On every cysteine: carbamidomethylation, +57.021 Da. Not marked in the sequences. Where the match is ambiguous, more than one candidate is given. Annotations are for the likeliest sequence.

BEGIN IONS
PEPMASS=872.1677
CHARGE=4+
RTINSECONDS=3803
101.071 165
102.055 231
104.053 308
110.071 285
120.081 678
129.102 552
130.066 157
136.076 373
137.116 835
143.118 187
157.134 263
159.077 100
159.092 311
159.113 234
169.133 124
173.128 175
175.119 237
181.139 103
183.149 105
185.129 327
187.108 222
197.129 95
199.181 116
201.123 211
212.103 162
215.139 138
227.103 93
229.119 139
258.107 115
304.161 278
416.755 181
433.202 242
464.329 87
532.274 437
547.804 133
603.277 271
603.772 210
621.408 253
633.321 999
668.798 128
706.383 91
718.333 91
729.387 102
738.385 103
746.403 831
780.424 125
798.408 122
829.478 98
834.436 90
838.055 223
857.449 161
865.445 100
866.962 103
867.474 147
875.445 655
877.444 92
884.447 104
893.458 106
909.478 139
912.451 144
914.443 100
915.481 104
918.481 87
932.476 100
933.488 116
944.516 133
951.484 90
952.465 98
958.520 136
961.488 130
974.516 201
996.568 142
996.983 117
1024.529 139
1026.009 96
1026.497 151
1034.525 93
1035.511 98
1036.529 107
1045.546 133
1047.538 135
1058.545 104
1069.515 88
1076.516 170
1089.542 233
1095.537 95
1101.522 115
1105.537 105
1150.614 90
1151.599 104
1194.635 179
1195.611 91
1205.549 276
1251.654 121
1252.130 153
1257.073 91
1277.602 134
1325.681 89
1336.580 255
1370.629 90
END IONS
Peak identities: 175.12 y1 | 304.16 y2 | 433.20 y3 | 532.27 y4 | 633.32 y5 | 746.40 y6 | 875.45 y7 | 974.52 y8 | 1089.54 y9 | 1277.60 y11 | 1026.01 y18 2+ | 185.13 b2 | 798.41 b7 | 1205.55 b10 | 603.28 b10 2+ | 1336.58 b11 | 668.80 b11 2+ | 718.33 b12 2+ | 1069.52 b18 2+ | 838.06 b22 3+ | 1370.63 b24 2+ | 729.39 y6-NH3 | 157.13 a2 | 173.13 int(TV-CO) | 197.13 int(LT-H2O) | 201.12 int(TV) | 215.14 int(LT) | 229.12 int(VE) | 258.11 int(EQ) | 101.07 Q immonium | 102.06 E immonium | 104.05 M immonium | 136.08 Y immonium
Assignment: LAEQAERYDEMVESMKKVAGMDVELTVEER
Confidence: near certain
PTMs: none | Molecular formula: C146H241N39O53S3 | Calculated mass: 3484.6524 Da | Error: -3.1 ppm | Order not shown by the fragments: L1-A2, E3-R7, Y8-E10, E13-V18, G20-M21

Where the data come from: Source species: Homo sapiens. Sample details: strain: MCF-7; material: cell lysate; method: SILAC, Q Exactive; silac pair: MCF-7 vs MCF-7 control. Proteins were digested with trypsin. Fragmented using HCD.